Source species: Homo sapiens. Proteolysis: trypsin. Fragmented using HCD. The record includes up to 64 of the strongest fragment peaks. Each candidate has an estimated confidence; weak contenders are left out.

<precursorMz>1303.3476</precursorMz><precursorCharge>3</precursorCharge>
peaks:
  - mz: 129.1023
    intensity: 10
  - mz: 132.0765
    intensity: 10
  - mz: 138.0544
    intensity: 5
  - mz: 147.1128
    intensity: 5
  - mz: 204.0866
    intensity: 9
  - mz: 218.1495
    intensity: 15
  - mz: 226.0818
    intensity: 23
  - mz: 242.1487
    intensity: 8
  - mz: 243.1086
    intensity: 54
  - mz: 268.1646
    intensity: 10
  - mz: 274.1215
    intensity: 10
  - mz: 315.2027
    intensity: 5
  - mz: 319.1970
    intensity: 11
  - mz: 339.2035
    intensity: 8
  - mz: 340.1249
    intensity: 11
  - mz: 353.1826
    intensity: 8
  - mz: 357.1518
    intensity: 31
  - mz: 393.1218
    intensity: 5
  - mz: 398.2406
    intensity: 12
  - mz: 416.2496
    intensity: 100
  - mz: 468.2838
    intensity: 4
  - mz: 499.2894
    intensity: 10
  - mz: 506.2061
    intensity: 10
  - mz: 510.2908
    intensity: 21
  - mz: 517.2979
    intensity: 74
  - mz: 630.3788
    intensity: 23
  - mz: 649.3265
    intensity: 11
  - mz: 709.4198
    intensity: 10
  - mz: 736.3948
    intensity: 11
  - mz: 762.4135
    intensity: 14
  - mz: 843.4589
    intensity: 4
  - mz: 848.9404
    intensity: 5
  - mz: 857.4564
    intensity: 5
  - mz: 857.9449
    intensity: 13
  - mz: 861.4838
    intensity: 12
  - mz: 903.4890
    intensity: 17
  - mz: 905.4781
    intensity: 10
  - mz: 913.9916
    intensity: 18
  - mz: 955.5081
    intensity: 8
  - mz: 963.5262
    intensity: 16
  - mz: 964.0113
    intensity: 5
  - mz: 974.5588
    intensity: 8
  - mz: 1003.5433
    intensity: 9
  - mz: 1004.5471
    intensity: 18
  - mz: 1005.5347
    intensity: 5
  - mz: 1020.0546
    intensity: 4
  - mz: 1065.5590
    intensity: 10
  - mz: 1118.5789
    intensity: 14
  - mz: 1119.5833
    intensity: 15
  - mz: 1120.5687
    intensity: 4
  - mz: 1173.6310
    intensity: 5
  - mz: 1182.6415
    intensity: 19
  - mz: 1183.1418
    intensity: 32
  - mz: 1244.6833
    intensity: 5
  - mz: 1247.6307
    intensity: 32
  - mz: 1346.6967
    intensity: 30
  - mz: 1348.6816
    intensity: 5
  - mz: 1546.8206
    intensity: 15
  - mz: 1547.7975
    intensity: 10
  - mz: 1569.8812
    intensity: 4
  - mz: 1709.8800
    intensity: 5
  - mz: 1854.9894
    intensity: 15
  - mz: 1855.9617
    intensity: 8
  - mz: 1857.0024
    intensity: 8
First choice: NQNPGSLLQLPHTEALLVLC[Carbamidomethyl]YSIVENTC[Carbamidomethyl]IITPTAK (prob. 0.99)
Modifications: carbamidomethylation on C20 and carbamidomethylation on C28; Formula: C172H283N45O54S2; Calculated mass: 3907.0223 Da; Precursor mass error: -0.4 ppm; Bond coverage: 19 of 34; From protein: Acrosin-binding protein (ACRBP, Q8NEB7); Position in protein: 310-344; Species: Homo sapiens; Observed mass: 3907.021 Da; Residues the ladder does not order: N1-Q2, P4-L10, P11-L16, L19-C20, S22-I23, C28-I29
Ion assignments: y_1 (147.1128), y_2 (218.1495), y_3 (319.1970), y_4 (416.2496), y_5 (517.2979), y_6 (630.3788), y_8 (903.4890), y_9 (1004.5471), y_10 (1118.5789), y_11 (1247.6307), y_12 (1346.6967), y_14 (1546.8206), y_15 (1709.8800), b_2 (243.1086), b_3 (357.1518), b_10 (1065.5590), b_16++ (857.4564), b_17++ (913.9916), b_18++ (963.5262), y_1-H2O (129.1023), y_4-H2O (398.2406), y_5-H2O (499.2894), b_2-NH3 (226.0818), b_3-NH3 (340.1249), b_16-NH3++ (848.9404), b_17-NH3++ (905.4781), LQ internal (242.1487), LC[Carbamidomethyl] internal (274.1215), QLP internal (339.2035), PGSLL internal (468.2838), PHTEAL internal (649.3265), y_10 iso1 (1119.5833)